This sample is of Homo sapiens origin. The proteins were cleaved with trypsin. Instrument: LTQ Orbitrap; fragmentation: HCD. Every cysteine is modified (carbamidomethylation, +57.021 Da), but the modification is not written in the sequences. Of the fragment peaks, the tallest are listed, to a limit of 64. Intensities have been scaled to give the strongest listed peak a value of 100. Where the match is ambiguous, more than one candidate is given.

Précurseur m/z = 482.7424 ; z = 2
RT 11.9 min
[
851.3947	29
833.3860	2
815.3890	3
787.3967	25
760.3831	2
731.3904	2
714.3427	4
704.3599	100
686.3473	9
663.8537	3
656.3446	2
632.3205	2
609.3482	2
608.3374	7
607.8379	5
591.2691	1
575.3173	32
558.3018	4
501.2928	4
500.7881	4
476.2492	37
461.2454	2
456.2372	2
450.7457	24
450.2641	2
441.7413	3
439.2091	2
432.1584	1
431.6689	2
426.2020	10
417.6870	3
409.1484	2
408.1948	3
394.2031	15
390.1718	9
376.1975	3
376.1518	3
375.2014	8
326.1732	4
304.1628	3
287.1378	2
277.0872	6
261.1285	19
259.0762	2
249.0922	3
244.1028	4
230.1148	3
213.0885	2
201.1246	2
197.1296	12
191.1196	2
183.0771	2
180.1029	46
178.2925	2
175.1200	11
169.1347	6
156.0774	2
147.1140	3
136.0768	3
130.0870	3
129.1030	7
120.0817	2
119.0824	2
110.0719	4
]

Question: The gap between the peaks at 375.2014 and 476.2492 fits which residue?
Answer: A gap of 101.0478 fits threonine (T), residue mass 101.0477.

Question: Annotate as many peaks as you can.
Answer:
175.1200 y(1)
304.1628 y(2)
375.2014 y(3)
476.2492 y(4)
575.3173 y(5)
704.3599 y(6)
851.3947 y(7)
426.2020 y(7)++
261.1285 b(2)
390.1718 b(3)
287.1378 y(2)-NH3
230.1148 y(4)-NH3++
686.3473 y(6)-H2O
787.3967 y(7)-CH4SO
833.3860 y(7)-H2O
394.2031 y(7)-CH4SO++
417.6870 y(7)-NH3++
197.1296 b(2)-CH4SO
326.1732 b(3)-CH4SO
450.7457 p-CH4SO++
201.1246 internal VT
249.0922 internal M(+15.99)E-CO
259.0762 internal M(+15.99)E-H2O
277.0872 internal M(+15.99)E

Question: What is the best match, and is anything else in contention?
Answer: IM(+15.99)EVTAER
Estimated probability: 99%
Competing matches: nothing close

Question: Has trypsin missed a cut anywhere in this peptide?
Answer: Count: 0.

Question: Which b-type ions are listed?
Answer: b2 and b3.

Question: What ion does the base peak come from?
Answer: That's y(6) at m/z 704.3599, in other words the last 6 residues (EVTAER), charge 1+.

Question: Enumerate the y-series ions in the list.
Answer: y1, y2, y3, y4, y5, y6 and y7.